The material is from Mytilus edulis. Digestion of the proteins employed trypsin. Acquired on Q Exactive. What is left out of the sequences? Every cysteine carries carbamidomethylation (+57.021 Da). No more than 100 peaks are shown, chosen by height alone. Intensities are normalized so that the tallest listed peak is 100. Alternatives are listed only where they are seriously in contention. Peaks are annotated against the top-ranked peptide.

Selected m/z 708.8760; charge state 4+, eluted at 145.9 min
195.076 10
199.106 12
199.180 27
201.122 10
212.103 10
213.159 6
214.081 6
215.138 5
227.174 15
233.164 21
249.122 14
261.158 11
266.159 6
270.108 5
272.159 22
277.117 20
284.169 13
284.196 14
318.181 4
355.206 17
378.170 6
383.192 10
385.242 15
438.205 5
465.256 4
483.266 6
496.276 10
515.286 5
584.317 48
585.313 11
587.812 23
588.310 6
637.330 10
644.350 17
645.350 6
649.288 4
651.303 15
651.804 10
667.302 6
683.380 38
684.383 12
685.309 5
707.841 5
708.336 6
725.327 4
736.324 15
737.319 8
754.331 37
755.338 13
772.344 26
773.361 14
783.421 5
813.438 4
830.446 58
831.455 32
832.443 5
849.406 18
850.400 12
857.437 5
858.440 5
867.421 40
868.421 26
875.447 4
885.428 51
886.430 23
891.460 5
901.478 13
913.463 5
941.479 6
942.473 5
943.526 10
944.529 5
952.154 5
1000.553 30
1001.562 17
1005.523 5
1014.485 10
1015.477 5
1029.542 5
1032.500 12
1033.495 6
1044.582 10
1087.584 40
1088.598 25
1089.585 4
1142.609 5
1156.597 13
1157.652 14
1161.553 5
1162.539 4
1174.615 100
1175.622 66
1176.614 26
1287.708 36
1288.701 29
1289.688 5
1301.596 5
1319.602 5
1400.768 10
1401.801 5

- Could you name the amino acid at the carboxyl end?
  That is lysine (K).

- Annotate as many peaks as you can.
  y2 284.169
y3 355.206
y4 483.266
y5 584.317
y6 683.380
y7 830.446
y8 943.526
y9 1000.553
y10 1087.584
y11 1174.615
y11²⁺ 587.812
y12 1287.708
y12²⁺ 644.350
y13 1400.768
b2 199.106
b7 685.309
b8 772.344
b9 885.428
b10 1032.500
b11 1161.553
b13 1319.602
y2-H2O 266.159
y4-H2O 465.256
y11-H2O 1156.597
b7-H2O 667.302
b8-H2O 754.331
b9-H2O 867.421
b10-H2O 1014.485
b13-H2O 1301.596
a9 857.437
int. LL-CO 199.180
int. SL 201.122
int. PN 212.103
int. LL 227.174
int. LF-CO 233.164
int. FE-CO 249.122
int. LF 261.158
int. TGL 272.159
int. FE 277.117
int. GLL 284.196
int. GLF 318.181
int. TGLL 385.242
int. TQAH 438.205
y11²⁺+i 588.310
y6+i 684.383
b8-H2O+i 755.338
y7+i 831.455
a9+i 858.440
b9-H2O+i 868.421
b9+i 886.430
y8+i 944.529
y9+i 1001.562
b10+i 1033.495
y11+i 1175.622
y12+i 1288.701

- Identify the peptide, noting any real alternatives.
  TPNPSSTSLFETGLLISSGLFVTQAHK
ID confidence: confident
Next best: none

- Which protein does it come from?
  Cytochrome c oxidase subunit 3 (COIII, P41775), residues 124 to 150; the same sequence is also encoded elsewhere (other genes: 8).

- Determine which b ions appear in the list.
  b2, b7, b8, b9, b10, b11 and b13.

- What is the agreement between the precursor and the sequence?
  Computed m/z 708.8749, giving +1.5 ppm error.